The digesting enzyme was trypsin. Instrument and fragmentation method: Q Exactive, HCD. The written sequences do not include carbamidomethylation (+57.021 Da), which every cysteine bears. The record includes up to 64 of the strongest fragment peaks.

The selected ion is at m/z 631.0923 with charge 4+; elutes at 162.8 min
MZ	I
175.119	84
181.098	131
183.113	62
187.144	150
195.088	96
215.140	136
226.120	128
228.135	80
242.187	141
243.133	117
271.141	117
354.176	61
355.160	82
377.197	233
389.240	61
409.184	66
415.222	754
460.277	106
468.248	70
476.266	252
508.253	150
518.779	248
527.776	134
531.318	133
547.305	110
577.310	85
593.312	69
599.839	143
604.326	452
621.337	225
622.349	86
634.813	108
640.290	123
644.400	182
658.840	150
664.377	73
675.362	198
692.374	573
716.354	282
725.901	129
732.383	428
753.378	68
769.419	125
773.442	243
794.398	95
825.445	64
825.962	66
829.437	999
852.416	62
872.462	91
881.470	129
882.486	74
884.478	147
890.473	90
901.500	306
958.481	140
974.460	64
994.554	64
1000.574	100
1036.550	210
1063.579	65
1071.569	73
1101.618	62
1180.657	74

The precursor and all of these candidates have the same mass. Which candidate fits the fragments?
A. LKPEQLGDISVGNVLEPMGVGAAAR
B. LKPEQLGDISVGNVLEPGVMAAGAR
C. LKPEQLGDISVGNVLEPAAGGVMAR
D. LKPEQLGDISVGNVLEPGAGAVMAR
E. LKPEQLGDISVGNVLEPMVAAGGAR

Best fit: D

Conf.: 99%
Fragment annotation: 175.119 = y1+, 215.140 = int(LE-CO), 226.120 = int(PGA), 228.135 = int(GAV), 242.187 = b2+, 243.133 = int(LE), 271.141 = int(VGN), 354.176 = int(PGAGA), 355.160 = int(PEQ), 377.197 = y3+, 415.222 = y9++, 468.248 = int(PEQL), 476.266 = y4+, 527.776 = y11-NH3++, 547.305 = y5+, 577.310 = y12-NH3++, 604.326 = y6+, 675.362 = y7+, 725.901 = b14++, 732.383 = y8+, 773.442 = b15-H2O++, 829.437 = y9+, 881.470 = b8+, 958.481 = y10+, 994.554 = b9+, 1063.579 = b10-H2O+, 1071.569 = y11+, 1180.657 = b11+